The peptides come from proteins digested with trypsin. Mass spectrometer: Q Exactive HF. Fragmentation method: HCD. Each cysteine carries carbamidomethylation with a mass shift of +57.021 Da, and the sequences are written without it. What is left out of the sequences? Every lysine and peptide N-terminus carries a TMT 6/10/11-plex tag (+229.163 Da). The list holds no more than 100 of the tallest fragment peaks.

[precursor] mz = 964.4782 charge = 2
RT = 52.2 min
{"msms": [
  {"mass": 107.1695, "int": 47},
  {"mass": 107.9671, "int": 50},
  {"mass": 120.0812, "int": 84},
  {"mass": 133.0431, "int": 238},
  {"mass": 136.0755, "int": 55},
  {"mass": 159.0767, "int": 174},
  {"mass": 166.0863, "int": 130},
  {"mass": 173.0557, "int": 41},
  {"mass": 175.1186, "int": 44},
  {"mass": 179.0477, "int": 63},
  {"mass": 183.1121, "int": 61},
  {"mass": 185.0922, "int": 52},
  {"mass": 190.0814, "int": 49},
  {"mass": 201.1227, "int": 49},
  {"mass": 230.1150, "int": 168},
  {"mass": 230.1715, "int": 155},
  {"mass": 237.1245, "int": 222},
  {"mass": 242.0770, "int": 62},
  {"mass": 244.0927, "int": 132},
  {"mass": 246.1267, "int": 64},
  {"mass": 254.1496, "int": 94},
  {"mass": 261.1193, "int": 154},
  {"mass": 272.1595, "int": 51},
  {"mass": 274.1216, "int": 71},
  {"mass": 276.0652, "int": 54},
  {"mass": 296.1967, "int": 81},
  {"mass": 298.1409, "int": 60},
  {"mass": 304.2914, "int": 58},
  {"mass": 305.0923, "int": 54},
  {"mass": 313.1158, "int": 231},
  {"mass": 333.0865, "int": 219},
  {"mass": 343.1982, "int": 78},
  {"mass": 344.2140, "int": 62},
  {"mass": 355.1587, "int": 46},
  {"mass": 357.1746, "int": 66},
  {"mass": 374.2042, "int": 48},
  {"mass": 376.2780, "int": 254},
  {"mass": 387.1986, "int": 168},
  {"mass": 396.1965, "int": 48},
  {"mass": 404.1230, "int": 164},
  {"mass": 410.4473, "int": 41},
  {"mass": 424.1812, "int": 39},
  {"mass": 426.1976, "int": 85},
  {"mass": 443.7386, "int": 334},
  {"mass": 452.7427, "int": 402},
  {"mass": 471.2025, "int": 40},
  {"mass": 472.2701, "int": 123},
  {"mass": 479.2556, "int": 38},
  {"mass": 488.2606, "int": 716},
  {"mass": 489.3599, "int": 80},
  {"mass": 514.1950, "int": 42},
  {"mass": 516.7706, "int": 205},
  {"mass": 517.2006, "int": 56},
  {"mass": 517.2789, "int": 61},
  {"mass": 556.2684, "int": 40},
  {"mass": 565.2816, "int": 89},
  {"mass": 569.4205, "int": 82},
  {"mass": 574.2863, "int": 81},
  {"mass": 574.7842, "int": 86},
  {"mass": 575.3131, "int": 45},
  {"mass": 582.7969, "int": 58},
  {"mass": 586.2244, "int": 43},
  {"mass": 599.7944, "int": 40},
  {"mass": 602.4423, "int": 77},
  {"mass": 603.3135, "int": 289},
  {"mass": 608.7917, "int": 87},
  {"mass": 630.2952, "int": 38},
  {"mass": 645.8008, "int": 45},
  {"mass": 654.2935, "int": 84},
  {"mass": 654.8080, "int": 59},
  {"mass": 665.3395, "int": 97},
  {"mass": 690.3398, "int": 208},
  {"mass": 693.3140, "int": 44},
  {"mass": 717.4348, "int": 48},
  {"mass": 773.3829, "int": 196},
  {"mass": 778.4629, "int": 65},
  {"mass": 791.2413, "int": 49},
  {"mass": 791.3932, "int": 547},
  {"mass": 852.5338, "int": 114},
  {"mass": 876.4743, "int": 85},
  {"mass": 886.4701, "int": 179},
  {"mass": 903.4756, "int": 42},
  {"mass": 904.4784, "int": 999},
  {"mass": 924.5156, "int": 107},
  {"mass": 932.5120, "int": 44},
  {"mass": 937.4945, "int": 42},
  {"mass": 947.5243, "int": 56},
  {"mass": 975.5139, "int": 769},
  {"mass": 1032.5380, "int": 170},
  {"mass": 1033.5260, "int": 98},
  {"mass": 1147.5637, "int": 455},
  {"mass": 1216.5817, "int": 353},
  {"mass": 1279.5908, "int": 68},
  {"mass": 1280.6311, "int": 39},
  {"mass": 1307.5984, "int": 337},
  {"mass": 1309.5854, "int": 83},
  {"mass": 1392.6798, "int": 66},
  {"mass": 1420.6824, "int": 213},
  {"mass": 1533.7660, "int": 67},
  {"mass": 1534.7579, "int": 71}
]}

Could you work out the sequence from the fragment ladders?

Precursor m/z 964.4782 at 2+ works out to 1926.942 Da neutral mass.

The b ions, taken from the N-terminus, build up from a proton (1.007):
b1 344.2140: +343.2067 = N with the terminal +229.16
b2 472.2701: +128.0561 = Q
b3 603.3135: +131.0434 = M
b4 690.3398: +87.0263 = S
b5 791.3932: +101.0534 = T
b6 904.4784: +113.0852 = L/I
b7 975.5139: +71.0355 = A
b8 1032.5380: +57.0241 = G
b9 1147.5637: +115.0257 = D
b10 1307.5984: +160.0347 = C(+57.02)
b11 1420.6824: +113.0840 = L/I
b12 1533.7660: +113.0836 = L/I
Between the last b ion and the whole peptide (MH+ - H2O): 376.17 = a gap, left open

What the steps support is NQMSTLAGDCLL<gap 376.17>; they leave the rest open. L is written for L/I.

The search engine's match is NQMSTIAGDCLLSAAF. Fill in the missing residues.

Gap 376.17 -> SAAF (376.175)
Calculated mass 1926.938 Da; observed 1926.942 Da.

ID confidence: 0.99
Annotated peaks: y1 +F 166.0863, y2 +A 237.1245, b1 +N 344.2140, b2 +Q 472.2701, b3 +M 603.3135, b4 +S 690.3398, b5 +T 791.3932, b6 +I 904.4784, b7 +A 975.5139, b8 +G 1032.5380, b9 +D 1147.5637, b10 +C 1307.5984, b11 +L 1420.6824, b12 +L 1533.7660, b5-H2O 773.3829, b6-H2O 886.4701, a3 575.3131, a7 947.5243, a11 1392.6798, internal SAA 230.1150, internal AGD 244.0927, internal LSA-H2O 254.1496, internal LSA 272.1595, internal GDC 333.0865, internal TIAG 343.1982, internal IAGD 357.1746, internal AGDC 404.1230, immonium F 120.0812, immonium C(cam) 133.0431, whole tag 230.1715, b12 iso1 1534.7579